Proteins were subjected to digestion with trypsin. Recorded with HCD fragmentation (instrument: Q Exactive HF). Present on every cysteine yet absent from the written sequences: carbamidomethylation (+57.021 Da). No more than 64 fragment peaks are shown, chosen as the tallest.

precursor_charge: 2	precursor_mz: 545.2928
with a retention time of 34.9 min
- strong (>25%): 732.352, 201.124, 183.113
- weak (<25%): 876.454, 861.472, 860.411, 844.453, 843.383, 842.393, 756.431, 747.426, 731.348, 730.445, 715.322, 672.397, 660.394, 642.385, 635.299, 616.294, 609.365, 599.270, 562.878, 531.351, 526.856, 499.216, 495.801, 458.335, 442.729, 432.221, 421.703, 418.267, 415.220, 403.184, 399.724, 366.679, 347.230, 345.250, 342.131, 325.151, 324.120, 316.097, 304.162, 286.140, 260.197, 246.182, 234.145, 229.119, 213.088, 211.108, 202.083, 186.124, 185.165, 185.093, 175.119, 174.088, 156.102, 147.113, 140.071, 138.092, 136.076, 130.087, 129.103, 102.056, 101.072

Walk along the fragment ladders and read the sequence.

From precursor m/z 545.2928 and charge 2+, the neutral mass comes to 1088.571 Da.

y series from the C-terminal end, starting value H2O + H+ (19.018):
y1 147.113: +128.095 = K
y2 246.182: +99.069 = V
y3 345.250: +99.068 = V
y4 458.335: +113.085 = L/I
y6 660.394: +202.059 = a mass that would fit A + M, or D + S
y7 747.426: +87.032 = S
y8 861.472: +114.046 = N
The whole peptide (MH+) lies 228.11 above the last y ion, matching a mass that would fit D + L/I, or E + V, or M + P

Sequence with mass gaps: <gap 228.11>NS<gap 202.059>LVVK. L is written for L/I.

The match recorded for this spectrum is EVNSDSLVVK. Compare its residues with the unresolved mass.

- EV: calculated 228.111, observed 228.11
- DS: calculated 202.059, observed 202.059
Its calculated mass is 1088.571 Da, and the precursor gives 1088.571.

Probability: 0.99
Peak annotations: 102.056 -> a1, 129.103 -> y1-H2O, 130.087 -> y1-NH3, 147.113 -> y1, 174.088 -> internal-NS-CO, 201.124 -> a2, 202.083 -> internal-NS, 211.108 -> b2-H2O, 229.119 -> b2, 246.182 -> y2, 325.151 -> b3-H2O, 345.250 -> y3, 403.184 -> internal-SDSL, 415.220 -> internal-DSLV, 458.335 -> y4, 642.385 -> y6-H2O, 660.394 -> y6, 747.426 -> y7, 861.472 -> y8